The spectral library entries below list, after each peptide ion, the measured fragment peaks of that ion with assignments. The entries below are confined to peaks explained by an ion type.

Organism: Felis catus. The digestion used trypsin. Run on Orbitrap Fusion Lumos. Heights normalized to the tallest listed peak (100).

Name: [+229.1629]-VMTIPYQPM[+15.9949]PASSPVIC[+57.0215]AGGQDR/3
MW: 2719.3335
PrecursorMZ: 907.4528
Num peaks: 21
136.075 12 immonium Y
158.091 8 y1-NH3
175.118 21 y1
230.169 60 tag ion
329.238 13 b1
389.181 18 int PYQ
543.316 12 b3-H2O
561.325 50 b3
646.416 14 a4
656.398 20 b4-H2O
674.409 100 b4
763.314 12 y7
876.392 15 y8
934.526 20 b6
1062.583 33 b7
1072.518 38 y10
1159.550 27 y11
1246.582 28 y12
1317.610 12 y13
1414.667 87 y14
1594.761 11 y16-CH4SO
Estimated probability: 99%

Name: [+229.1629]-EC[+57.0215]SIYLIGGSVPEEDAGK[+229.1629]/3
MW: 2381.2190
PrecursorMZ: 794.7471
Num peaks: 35
136.075 14 immonium Y
171.112 2 int IG
199.107 7 int PE-CO
227.102 7 int PE
230.169 12 tag ion
356.144 4 int PEE
376.275 17 y1
433.297 20 y2
471.169 3 int PEED
487.752 13 y7^2
504.333 24 y3
588.265 2 b3-H2O
606.275 10 b3
619.360 13 y4
691.363 5 a4
701.346 3 b4-H2O
719.357 41 b4
730.389 4 y5-H2O
748.402 19 y5
854.423 3 a5
859.432 3 y6-H2O
877.443 9 y6
882.420 65 b5
956.483 2 y7-H2O
967.512 3 a6
974.496 100 y7
977.492 2 b6-H2O
995.504 58 b6
1073.565 2 y8
1108.587 16 b7
1217.619 3 y10
1222.620 4 b9
1274.636 3 y11
1291.650 14 b10-H2O
1309.663 4 b10
Estimated probability: 99%